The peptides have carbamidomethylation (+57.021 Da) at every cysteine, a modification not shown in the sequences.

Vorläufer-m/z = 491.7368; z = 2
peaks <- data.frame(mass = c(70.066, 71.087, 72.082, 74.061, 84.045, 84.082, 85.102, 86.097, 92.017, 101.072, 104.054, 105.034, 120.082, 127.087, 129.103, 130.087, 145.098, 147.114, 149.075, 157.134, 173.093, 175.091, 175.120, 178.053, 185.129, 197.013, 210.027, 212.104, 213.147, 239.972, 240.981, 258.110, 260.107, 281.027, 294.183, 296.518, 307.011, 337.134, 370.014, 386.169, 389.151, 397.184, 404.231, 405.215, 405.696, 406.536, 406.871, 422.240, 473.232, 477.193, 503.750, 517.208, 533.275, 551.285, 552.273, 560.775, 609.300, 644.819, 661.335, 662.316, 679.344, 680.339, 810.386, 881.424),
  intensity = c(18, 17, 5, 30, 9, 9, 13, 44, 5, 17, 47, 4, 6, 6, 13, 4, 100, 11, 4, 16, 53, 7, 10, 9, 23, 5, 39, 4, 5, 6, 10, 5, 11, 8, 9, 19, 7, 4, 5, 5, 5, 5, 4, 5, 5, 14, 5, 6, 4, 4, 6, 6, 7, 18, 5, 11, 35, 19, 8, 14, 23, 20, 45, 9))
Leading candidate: TAMQEQFK [99%]
Mods: none
Precursor mass error: +0.1 ppm
Explained intensity: 54%
Bond coverage: 7 of 7
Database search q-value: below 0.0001
Labelled peaks:
a(2) 145.098
b(2) 173.093
imm(M) 104.054
y(6) 810.386
a(1) 74.061
y(5) 679.344
y(4) 551.285
imm(Q) 101.072
y(5)-NH3 662.316
y(1)-H2O 129.103
y(1) 147.114
internal MQ 260.107
y(7) 881.424
y(2) 294.183
imm(E-H2O) 84.045
imm(K-NH3) 84.082
y(5)-H2O 661.335
y(4)-H2O 533.275
imm(F) 120.082
internal MQEQ 517.208
y(3) 422.240
y(6)++ 405.696
internal MQE 389.151
y(3)-NH3 405.215
internal QEQ 386.169
y(6)-NH3++ 397.184
internal QE 258.110
y(3)-H2O 404.231
y(1)-NH3 130.087

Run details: Cleaved with trypsin. These spectra were measured on Q Exactive.